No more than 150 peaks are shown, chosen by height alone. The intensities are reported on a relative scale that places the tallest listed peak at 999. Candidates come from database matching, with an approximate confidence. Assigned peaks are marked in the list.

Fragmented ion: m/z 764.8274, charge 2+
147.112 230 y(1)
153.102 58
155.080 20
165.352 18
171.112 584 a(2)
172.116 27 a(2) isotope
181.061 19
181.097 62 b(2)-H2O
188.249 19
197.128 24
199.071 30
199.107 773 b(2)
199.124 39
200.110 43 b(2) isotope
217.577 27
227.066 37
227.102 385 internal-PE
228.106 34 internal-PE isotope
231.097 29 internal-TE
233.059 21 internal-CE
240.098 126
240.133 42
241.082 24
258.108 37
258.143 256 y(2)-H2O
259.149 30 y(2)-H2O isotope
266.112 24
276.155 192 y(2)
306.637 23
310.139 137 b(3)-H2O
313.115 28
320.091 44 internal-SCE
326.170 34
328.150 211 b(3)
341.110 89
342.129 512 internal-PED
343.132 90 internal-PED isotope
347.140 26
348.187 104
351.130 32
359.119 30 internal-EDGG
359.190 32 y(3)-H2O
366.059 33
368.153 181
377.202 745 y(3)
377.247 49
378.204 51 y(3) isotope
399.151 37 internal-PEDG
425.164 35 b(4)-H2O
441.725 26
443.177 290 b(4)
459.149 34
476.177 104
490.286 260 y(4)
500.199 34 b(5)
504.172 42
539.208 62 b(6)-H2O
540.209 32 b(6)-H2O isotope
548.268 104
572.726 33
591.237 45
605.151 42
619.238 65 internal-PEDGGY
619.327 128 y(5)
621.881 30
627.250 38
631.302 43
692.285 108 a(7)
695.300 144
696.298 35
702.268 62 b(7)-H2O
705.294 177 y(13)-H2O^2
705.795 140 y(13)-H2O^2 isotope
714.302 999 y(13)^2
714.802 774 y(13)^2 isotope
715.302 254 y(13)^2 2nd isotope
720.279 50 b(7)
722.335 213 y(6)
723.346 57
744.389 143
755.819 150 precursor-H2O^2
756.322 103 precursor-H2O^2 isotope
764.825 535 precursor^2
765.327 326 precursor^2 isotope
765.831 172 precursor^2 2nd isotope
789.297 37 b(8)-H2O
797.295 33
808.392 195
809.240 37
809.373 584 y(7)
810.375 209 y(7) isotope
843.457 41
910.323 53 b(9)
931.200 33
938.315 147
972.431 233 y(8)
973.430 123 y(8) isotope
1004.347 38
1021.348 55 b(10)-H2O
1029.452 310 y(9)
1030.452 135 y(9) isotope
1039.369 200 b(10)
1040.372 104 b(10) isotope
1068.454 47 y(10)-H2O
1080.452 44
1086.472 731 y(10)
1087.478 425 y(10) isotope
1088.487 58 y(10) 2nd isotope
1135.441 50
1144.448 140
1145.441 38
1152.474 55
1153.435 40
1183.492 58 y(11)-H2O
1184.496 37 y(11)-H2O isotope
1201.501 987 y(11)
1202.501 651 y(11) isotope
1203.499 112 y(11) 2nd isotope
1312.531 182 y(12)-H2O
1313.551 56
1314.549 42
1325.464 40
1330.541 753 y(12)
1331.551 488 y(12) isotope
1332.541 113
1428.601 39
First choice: TPEDGGYSCEITEK
ID confidence: 0.99
Error: +0.2 ppm | Explained intensity: 83% | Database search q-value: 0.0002 | Neutral mass: 1527.640 Da

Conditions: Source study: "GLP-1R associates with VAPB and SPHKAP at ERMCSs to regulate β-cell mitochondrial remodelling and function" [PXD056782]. The sample originates from Rattus norvegicus. The study asks how the activated GLP-1 receptor in pancreatic beta cells links to mitochondrial remodelling. Anti-FLAG co-immunoprecipitates from rat INS-1 832/3 cells stably expressing SNAP/FLAG-tagged human GLP-1R were analysed by label-free LC-MS/MS to define receptor interactors under vehicle versus brief agonist stimulation. Conditions of this sample: material: beta cell line (insulinoma cells); extract: anti-FLAG co-immunoprecipitate, on-bead tryptic digest. Digested with trypsin. Acquisition details: instrument Q Exactive, fragmentation HCD.